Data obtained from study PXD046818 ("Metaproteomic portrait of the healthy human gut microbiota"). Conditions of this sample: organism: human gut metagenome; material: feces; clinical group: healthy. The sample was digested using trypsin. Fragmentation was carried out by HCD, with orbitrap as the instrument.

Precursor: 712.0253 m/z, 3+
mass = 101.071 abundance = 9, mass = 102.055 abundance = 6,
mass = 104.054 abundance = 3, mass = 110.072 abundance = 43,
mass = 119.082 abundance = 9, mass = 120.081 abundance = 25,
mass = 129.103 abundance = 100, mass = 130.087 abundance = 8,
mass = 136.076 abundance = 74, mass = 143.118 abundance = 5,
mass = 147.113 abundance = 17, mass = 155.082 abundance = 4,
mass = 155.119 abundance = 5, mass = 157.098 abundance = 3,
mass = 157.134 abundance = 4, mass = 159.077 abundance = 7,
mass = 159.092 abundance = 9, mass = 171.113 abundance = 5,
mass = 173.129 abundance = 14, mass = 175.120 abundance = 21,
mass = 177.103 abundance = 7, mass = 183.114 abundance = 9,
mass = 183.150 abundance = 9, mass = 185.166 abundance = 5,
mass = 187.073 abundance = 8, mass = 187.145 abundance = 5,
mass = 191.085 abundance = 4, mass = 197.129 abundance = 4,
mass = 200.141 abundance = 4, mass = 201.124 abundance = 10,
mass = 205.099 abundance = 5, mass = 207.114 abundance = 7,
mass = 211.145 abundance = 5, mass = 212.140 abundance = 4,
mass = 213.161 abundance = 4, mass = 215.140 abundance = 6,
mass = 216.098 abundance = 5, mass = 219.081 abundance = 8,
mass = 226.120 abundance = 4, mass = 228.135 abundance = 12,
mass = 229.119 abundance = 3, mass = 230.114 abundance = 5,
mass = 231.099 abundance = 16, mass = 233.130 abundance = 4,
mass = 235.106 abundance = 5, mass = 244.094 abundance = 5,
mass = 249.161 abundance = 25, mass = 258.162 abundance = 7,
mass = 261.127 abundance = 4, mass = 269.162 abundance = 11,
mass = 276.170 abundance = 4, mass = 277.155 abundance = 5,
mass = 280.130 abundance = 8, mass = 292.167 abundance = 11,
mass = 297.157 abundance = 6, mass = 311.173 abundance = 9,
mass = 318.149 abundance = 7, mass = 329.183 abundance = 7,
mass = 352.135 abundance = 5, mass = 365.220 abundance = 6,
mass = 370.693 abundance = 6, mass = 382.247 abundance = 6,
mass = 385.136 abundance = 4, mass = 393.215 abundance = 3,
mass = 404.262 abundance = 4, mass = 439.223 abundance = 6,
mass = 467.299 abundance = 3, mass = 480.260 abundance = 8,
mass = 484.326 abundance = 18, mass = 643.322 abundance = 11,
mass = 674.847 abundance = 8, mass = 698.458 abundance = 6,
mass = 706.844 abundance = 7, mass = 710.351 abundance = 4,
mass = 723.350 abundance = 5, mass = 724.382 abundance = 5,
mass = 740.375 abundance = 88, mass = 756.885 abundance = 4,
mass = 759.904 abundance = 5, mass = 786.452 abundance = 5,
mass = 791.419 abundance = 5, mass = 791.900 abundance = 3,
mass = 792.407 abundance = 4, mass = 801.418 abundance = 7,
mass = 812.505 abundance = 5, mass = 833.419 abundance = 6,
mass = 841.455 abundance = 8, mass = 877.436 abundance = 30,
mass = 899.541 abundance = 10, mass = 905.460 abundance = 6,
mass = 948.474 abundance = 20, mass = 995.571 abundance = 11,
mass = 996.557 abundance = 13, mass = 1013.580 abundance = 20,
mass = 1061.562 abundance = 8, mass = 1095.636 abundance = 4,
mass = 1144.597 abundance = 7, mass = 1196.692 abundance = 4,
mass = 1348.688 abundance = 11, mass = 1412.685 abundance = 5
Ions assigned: 175.120 -> y1, 276.170 -> y2, 480.260 -> y4, 643.322 -> y5, 740.375 -> y6, 370.693 -> y6++, 877.436 -> y7, 439.223 -> y7++, 948.474 -> y8, 1061.562 -> y9, 1412.685 -> y12, 706.844 -> y12++, 791.900 -> y14++, 277.155 -> b2, 258.162 -> y2-H2O, 723.350 -> y6-NH3, 1144.597 -> y10-CH4SO, 1348.688 -> y12-CH4SO, 674.847 -> y12-CH4SO++, 759.904 -> y14-CH4SO++, 249.161 -> a2, 228.135 -> int AVG, 318.149 -> int M(ox)AV, 352.135 -> int GFM(ox), 104.054 -> imm. M, 110.072 -> imm. H, 120.081 -> imm. F, 136.076 -> imm. Y, 792.407 -> y14++ isotope
Putative IDs: {"LYKM(ox)AVGFM(ox)LAHPYGFTR": "99%"}
Molecular formula: C100H148N24O24S2; Calculated mass: 2133.0540 Da; Precursor mass error: +0.0 ppm; Bonds covered: 11 of 17; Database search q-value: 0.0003; Order taken from the database: L1-Y2, K3-M4, A5-V6, G7-M9, G15-F16